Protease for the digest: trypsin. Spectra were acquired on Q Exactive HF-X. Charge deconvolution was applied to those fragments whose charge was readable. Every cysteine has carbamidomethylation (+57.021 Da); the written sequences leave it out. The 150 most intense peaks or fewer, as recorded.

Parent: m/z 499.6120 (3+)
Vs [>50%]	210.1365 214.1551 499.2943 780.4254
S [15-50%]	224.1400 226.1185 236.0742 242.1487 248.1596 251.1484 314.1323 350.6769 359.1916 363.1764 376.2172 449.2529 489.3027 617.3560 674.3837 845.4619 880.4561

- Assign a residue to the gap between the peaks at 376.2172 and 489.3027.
  The spacing of 113.0855 matches leucine or isoleucine (L/I), whose residue mass is 113.0841.

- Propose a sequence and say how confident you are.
  QLPQHLYQIQTK
Probability: 0.99
Other possibilities: none

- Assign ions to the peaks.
  a2 (214.1551), y6 (780.4254), y2 (248.1596), internal-PQ (226.1185), b2 (242.1487), y4 (489.3027), b4-H2O (449.2529), internal-PQH (363.1764), y3-NH3 (359.1916), y3 (376.2172), internal-HL (251.1484), b2-H2O (224.1400), b7 (880.4561), y5 (617.3560)

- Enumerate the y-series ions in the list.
  y2, y3, y4, y5 and y6.